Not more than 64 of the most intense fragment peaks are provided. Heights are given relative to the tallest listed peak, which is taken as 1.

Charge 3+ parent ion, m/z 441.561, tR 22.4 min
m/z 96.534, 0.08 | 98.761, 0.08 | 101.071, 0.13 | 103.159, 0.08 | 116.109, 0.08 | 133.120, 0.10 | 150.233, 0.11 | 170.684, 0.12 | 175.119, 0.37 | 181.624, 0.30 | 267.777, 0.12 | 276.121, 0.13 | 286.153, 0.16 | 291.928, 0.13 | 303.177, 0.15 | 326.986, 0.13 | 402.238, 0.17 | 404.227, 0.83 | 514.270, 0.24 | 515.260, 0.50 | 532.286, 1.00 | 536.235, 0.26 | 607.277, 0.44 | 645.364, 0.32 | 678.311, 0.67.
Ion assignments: 101.07 Q immonium, 175.12 y1, 286.15 y2-NH3, 303.18 y2, 404.23 y3, 514.27 y4-H2O, 515.26 y4-NH3, 532.29 y4, 536.24 b4, 607.28 b5, 645.36 y5, 678.31 b6
Candidate: KYEDAALQTQR [firm, 99%]
Modifications: none | Elemental formula: C56H91N17O20 | Intensity explained: 76% | Bond coverage: 7 of 10 | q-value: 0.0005 | Order not fixed by the main ion series: K1-D4

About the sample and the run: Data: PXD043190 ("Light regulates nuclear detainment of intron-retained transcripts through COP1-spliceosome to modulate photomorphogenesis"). The sample was taken from Arabidopsis thaliana. The study asks how light and the E3 ligase COP1 control intron retention and nuclear detainment of intron-retained transcripts through the spliceosome during Arabidopsis seedling photomorphogenesis. For this proteomics part, tagged dominant cop1-6 suppressor proteins (DCS1–DCS6) were immunoprecipitated from overexpression lines, and co-purified proteins were identified to define the DCS interactomes and their links to the spliceosome. Sample conditions: genotype: DCS3 overexpression (HA tag); treatment: immunoprecipitation bait DCS3 (HA tag). For digestion, trypsin was used. The fragmentation method was HCD, and the measurements were made on Orbitrap Fusion.